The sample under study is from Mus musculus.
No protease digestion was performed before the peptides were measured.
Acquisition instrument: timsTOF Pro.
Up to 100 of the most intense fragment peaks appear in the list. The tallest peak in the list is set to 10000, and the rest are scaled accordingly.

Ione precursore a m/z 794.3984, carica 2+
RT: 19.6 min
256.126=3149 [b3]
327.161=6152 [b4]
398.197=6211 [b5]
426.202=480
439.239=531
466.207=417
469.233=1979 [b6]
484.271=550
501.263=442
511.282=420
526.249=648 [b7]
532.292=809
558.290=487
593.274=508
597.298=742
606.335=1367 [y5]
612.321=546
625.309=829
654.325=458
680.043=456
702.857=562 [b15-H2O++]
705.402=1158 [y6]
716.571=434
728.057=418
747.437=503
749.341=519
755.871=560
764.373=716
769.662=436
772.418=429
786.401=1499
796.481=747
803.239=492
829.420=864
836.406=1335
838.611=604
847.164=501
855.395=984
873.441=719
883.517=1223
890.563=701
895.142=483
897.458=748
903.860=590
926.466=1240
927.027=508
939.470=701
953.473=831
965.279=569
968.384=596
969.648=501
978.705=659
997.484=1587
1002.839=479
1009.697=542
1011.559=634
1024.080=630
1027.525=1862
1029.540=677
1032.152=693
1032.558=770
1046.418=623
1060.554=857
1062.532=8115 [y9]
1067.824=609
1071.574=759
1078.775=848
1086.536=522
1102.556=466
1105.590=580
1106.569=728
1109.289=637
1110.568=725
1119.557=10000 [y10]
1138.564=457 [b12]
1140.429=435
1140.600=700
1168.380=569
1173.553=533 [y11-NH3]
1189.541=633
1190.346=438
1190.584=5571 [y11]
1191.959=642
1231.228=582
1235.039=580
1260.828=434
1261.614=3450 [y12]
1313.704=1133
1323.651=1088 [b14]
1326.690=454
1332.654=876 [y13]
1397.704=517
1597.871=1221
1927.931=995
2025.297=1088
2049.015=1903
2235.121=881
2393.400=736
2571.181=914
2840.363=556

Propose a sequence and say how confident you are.
(ac)-AAAAAAGPEMVRGQVF (0.99)

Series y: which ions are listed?
y5, y6, y9, y10, y11, y12 and y13.